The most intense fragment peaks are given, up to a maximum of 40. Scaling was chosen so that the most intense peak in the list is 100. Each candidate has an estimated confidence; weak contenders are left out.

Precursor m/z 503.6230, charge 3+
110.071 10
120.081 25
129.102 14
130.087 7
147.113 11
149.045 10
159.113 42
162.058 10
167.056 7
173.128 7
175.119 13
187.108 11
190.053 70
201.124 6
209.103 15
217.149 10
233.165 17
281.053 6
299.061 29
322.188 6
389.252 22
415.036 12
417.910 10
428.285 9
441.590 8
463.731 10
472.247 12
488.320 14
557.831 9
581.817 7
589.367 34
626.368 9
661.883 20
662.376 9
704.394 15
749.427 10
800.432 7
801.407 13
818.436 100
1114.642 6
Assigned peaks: y1 +K 147.113, y10 1114.642, y10²⁺ 557.831, y11²⁺ +H 626.368, y11³⁺ 417.910, y12²⁺ +A 661.883, y12³⁺ 441.590, b2 +SV 187.108, b11²⁺ 581.817, y1-H2O 129.102, y1-NH3 130.087, y7-NH3 800.432, a2 159.113, internal AHL 322.188, H immonium 110.071
Best match: SVAHLLAARQDLSK (confidence 0.90)
Elemental formula: C65H113N21O20 | Share of listed intensity explained: 27% | Bond coverage: 5 of 13 | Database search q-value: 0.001 | Cleavage: one end was not made by the enzyme | Order not fixed by the main ion series: S1-V2, L5-D11, L12-S13

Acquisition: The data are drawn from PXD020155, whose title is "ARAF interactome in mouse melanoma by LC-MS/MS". The sample was sourced from Mus musculus. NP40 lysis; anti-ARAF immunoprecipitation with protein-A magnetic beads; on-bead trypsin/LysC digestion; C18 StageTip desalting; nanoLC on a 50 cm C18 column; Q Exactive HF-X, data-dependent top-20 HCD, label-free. Experimental condition: strain: NRAS-mutated mouse melanoma cells; material: cultured melanoma cells; medium: HAM F-12 with 10% fetal bovine serum; extract: anti-ARAF immunoprecipitation, on-bead tryptic digest. Proteins were digested with trypsin. These are HCD spectra acquired on Q Exactive HF-X.